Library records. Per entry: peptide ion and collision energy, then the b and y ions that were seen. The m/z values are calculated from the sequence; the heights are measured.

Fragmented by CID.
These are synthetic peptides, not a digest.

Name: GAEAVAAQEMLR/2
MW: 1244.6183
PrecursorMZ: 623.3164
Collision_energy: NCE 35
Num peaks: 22
175.119 10 y1
258.108 30 b3
288.203 170 y2
329.146 130 b4
419.243 140 y3
428.214 340 b5
459.247 20 y8++
494.766 20 y9++
499.251 350 b6
548.286 300 y4
559.287 110 y10++
570.288 300 b7
594.806 140 y11++
676.345 300 y5
698.347 130 b8
747.382 589 y6
818.419 999 y7
827.389 130 b9
917.487 200 y8
958.430 230 b10
988.524 60 y9
1071.514 260 b11

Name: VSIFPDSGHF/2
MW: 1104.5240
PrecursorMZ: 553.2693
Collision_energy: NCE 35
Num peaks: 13
187.108 30 b2
300.192 80 b3
403.677 40 y7++
447.260 250 b4
460.219 130 y8++
470.730 20 b9++
503.735 20 y9++
544.313 80 b5
562.226 20 y5
659.340 999 b6
806.347 430 y7
919.431 150 y8
1006.463 40 y9

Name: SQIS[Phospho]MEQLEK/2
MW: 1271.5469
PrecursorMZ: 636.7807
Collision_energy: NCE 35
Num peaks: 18
216.098 480 b2
276.155 120 y2
329.182 260 b3
389.239 290 y3
472.693 90 y7++
496.180 60 b4
517.298 290 y4
529.235 519 y8++
593.265 220 y9++
627.221 999 b5
646.341 310 y5
756.263 140 b6
777.381 170 y6
884.322 80 b7
944.379 779 y7
997.406 90 b8
1057.464 849 y8
1126.449 160 b9

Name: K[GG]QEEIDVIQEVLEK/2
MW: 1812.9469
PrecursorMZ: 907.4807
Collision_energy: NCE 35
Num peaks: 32
276.155 30 y2
371.204 240 b2
389.239 230 y3
488.308 190 y4
500.246 230 b3
535.280 10 b8++
593.340 30 y10++
599.309 90 b9++
617.350 190 y5
629.289 180 b4
663.830 90 b10++
713.365 50 b11++
742.373 450 b5
745.409 420 y6
769.907 30 b12++
786.412 30 y13++
834.428 30 b13++
857.400 240 b6
858.493 709 y7
956.468 320 b7
957.562 490 y8
1069.552 330 b8
1072.589 999 y9
1185.672 529 y10
1197.611 120 b9
1314.715 500 y11
1326.654 120 b10
1425.722 370 b11
1443.758 909 y12
1538.806 130 b12
1571.816 70 y13
1667.849 80 b13

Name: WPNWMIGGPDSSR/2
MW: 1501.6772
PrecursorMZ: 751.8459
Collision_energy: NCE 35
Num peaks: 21
284.139 50 b2
349.183 210 y3
398.182 90 b3
464.210 10 y4
553.258 10 y10++
561.263 90 y5
584.262 90 b4
610.280 50 y11++
618.284 250 y6
658.806 340 y12++
675.306 999 y7
715.302 140 b5
788.390 500 y8
828.386 200 b6
885.408 80 b7
919.430 440 y9
942.429 30 b8
1105.510 220 y10
1154.509 240 b10
1219.552 180 y11
1316.605 60 y12

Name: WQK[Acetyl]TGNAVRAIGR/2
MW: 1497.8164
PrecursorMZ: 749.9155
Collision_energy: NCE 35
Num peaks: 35
232.140 200 y2
315.145 90 b2
336.219 20 y6++
345.224 190 y3
379.185 20 b6++
414.704 20 b7++
416.262 999 y4
428.759 30 y8++
457.270 160 y9++
464.238 80 b8++
485.251 539 b3
507.794 240 y10++
542.288 270 b9++
572.363 160 y5
577.807 290 b10++
586.298 270 b4
592.847 50 y11++
634.349 110 b11++
643.320 90 b5
656.876 190 y12++
662.860 80 b12++
671.431 240 y6
742.468 250 y7
757.363 140 b6
828.400 160 b7
856.511 80 y8
913.533 230 y9
927.468 170 b8
1014.580 300 y10
1083.569 819 b9
1154.607 330 b10
1184.686 20 y11
1267.691 509 b11
1312.744 50 y12
1324.712 929 b12

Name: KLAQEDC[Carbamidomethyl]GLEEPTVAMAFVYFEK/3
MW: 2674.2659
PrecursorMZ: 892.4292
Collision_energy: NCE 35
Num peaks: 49
276.155 30 y2
313.223 20 b3
343.179 10 b6++
423.224 320 y3
441.282 20 b4
508.247 20 b9++
517.754 20 y8++
553.273 20 y9++
570.325 90 b5
572.769 60 b10++
586.287 529 y4
602.807 40 y10++
637.290 240 b11++
653.331 20 y11++
685.356 250 y5
701.857 539 y12++
736.340 110 b13++
766.379 120 y13++
785.875 480 b14++
821.393 709 b15++
830.900 90 y14++
832.424 679 y6
845.382 90 b7
902.404 60 b8
903.461 420 y7
922.432 559 b17++
995.966 180 y17++
1015.488 190 b9
1034.502 579 y8
1045.500 999 b19++
1053.482 50 y18++
1105.539 939 y9
1118.003 90 y19++
1127.032 380 b20++
1144.530 250 b10
1182.032 30 y20++
1200.566 200 b21++
1204.607 130 y10
1217.551 50 y21++
1265.087 230 b22++
1273.573 639 b11
1274.093 320 y22++
1305.655 70 y11
1370.626 20 b12
1402.708 250 y12
1471.673 30 b13
1531.750 30 y13
1570.742 20 b14
1660.793 20 y14

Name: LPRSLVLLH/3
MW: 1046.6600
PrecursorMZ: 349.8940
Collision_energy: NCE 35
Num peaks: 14
156.077 50 y1
241.160 30 y4++
269.161 30 y2
284.184 40 b5++
333.719 70 b6++
382.245 140 y3
390.261 10 b7++
419.269 30 y7++
454.277 20 b4
467.795 999 y8++
481.313 70 y4
567.361 50 b5
666.430 20 b6
779.514 20 b7